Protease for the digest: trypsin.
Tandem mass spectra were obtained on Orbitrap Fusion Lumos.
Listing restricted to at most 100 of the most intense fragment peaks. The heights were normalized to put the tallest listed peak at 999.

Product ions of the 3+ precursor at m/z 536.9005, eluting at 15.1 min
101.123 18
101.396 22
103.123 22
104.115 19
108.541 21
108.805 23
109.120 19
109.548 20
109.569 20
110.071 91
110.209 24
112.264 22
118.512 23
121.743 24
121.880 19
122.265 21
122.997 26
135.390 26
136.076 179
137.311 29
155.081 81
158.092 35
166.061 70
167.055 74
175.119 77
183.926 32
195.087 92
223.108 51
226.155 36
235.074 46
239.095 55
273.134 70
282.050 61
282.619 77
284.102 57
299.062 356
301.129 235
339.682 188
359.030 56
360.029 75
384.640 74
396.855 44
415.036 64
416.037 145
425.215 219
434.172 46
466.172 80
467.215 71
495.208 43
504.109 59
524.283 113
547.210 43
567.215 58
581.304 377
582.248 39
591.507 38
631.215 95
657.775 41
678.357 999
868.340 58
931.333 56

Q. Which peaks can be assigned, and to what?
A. [(110.07, "Imm-H"), (136.08, "Imm-Y"), (155.08, "int(PG)"), (158.09, "y1-NH3"), (175.12, "y1"), (195.09, "int(HG)"), (235.07, "int(SM[Oxidation])"), (273.13, "a2"), (282.62, "b5-H2O 2+"), (301.13, "b2"), (339.68, "y6 2+"), (425.22, "y3"), (466.17, "b8 2+"), (467.22, "a4"), (495.21, "b4"), (524.28, "y4"), (581.30, "y5"), (678.36, "y6"), (931.33, "b8")]

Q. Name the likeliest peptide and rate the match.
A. YHGHSM[Oxidation]SDPGVSYR
ID confidence: 0.99

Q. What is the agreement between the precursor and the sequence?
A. Calculated m/z 536.9002 implies an error of +0.6 ppm.

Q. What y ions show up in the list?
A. y1, y3, y4, y5 and y6.